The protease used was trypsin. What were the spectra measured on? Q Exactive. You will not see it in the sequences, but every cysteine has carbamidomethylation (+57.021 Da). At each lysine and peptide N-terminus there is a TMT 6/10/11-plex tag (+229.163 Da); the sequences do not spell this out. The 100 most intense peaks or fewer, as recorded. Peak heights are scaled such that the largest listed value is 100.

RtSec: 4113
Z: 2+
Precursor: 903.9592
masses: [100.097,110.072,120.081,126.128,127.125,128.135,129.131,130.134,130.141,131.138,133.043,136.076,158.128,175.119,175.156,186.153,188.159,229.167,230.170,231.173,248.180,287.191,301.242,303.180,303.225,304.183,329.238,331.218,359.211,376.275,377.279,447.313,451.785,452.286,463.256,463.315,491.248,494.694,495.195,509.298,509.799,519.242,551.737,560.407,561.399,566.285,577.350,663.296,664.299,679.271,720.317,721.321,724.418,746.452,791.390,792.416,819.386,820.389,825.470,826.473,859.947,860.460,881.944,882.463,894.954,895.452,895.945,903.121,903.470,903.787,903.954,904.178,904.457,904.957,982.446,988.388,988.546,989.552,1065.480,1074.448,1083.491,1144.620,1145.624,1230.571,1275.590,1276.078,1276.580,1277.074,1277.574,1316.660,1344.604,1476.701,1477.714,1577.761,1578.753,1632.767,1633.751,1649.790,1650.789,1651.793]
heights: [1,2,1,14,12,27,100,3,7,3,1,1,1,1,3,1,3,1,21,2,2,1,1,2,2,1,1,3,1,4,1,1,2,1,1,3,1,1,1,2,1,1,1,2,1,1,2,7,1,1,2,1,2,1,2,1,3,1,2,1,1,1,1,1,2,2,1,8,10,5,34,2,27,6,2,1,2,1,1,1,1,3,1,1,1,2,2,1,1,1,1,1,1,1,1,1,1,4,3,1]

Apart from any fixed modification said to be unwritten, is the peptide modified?
None to report.

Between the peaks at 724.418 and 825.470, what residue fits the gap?
The separation is 101.052, consistent with threonine (T) at residue mass 101.048.

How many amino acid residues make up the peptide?
It has 12 residues.

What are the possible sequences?
1. TCGDGVYTFNSK - near certain

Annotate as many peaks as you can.
376.275 is y1, 577.350 is y3, 724.418 is y4, 825.470 is y5, 1144.620 is y8, 1316.660 is y10, 1476.701 is y11, 331.218 is b1, 491.248 is b2, 663.296 is b4, 720.317 is b5, 819.386 is b6, 982.446 is b7, 1083.491 is b8, 1230.571 is b9, 1344.604 is b10, 1065.480 is b8-H2O, 303.225 is a1, 463.256 is a2, 791.390 is a6, 894.954 is precursor-H2O(2+), 895.452 is precursor-NH3(2+), 903.954 is precursor(2+), 120.081 is immonium F, 133.043 is immonium C(cam), 136.076 is immonium Y, 230.170 is tag ion, 126.128 is reporter ion, 127.125 is reporter ion, 128.135 is reporter ion, 129.131 is reporter ion, 130.134 is reporter ion, 130.141 is reporter ion, 131.138 is reporter ion, 231.173 is tag ion M+1, 377.279 is y1 M+1, 664.299 is b4 M+1, 721.321 is b5 M+1, 820.389 is b6 M+1, 826.473 is y5 M+1, 895.945 is precursor-NH3(2+) M+1, 904.457 is precursor(2+) M+1, 904.957 is precursor(2+) M+2, 1145.624 is y8 M+1, 1477.714 is y11 M+1

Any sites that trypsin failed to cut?
No missed cleavages.

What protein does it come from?
Haptoglobin (HP, Q2TBU0), residues 114 to 125.

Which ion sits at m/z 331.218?
mz=331.218; ion=b1; description=the first residue (T), charge 1+